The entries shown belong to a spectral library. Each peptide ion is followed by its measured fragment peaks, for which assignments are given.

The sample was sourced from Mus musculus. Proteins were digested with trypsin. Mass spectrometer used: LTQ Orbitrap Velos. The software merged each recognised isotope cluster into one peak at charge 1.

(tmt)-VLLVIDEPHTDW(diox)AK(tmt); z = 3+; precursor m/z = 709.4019
102.0549 7 imm E
110.0716 9 imm H
139.4858 2
158.7686 2
159.1348 2
166.0612 5
202.0372 2
207.1246 10 internal PH-CO
229.1190 5 internal ID
230.1705 13 tag ion
235.1199 24 internal PH
245.0789 3 internal DE
254.3432 2
301.2460 4 a1
329.2397 14 b1
376.2769 9 y1
384.2879 4
417.5676 2
442.3235 10 b2
447.3148 7 y2
451.1941 4 internal PHTD
458.5055 2
468.2334 2
500.7566 6 y6-H2O++
555.4075 23 b3
604.7974 3
622.8148 5 y8++
648.3627 4 y3-NH3
654.4773 37 b4
665.3857 13 y3
703.0761 3
728.3480 2 y10-NH3++
739.9338 3
767.5604 17 b5
780.4103 28 y4
788.4711 2
827.0173 2
840.4777 3
863.4430 4 y5-H2O
881.4598 45 y5
882.5838 55 b6
949.5410 2
976.0424 3
976.5146 3
983.6302 5 a7
984.5087 3
986.5607 2
999.2873 2
1011.6323 70 b7
1018.5185 27 y6
1097.5612 12 y7-H2O
1115.5693 56 y7
1217.7307 3
1226.6038 10 y8-H2O
1245.7415 9 b9
1346.7969 2 b10
1378.1573 4
1461.8219 4 b11
1472.6731 2
1622.6337 2
1797.9829 4
1969.0692 12
2108.1875 25
2126.1936 100 precursor
Certainty: 0.90

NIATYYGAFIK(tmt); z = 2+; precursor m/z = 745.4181
110.0726 1
120.0821 5 imm F
136.0771 32 imm Y
141.1037 4
155.0832 2 internal AT-H2O
155.1195 8
157.1350 2 internal IA-CO
173.0940 6 internal AT
176.1619 1
183.1147 8
185.1304 2 internal IA
200.1028 1
200.1131 1
200.1415 100 a2
200.1713 1
211.1095 3 b2-NH3
219.1154 2 internal AF
221.0944 3 internal YG
228.1367 65 b2
230.1726 20 tag ion
237.1259 10 internal TY-CO
240.1369 3
247.1103 2 internal TY-H2O
248.1838 2
265.1212 6 internal TY
268.1685 3
278.1166 5
281.1635 3 b3-H2O
282.1477 4 b3-NH3
292.1328 7 internal YGA
296.1638 3
299.1747 25 b3
318.1483 11
318.1837 3
327.1381 3 internal YY
346.1794 4
355.1987 2
365.1866 4
376.2798 51 y1
382.2127 17 b4-H2O
384.1598 4 internal YYG
390.7362 3
400.2231 8 b4
411.2079 2
417.2184 2
431.2339 1
439.2014 2 internal YGAF
455.1978 1 internal YYGA
489.3653 32 y2
500.2558 2
517.2829 2
518.2670 1
528.2517 2
538.2326 1
545.2758 4 b5-H2O
636.4354 36 y3
707.4740 18 y4
764.4413 2
764.4960 63 y5
927.5605 46 y6
1090.6260 18 y7
1191.6749 13 y8
1244.7083 1 y9-H2O
1262.7122 9 y9
Certainty: 0.99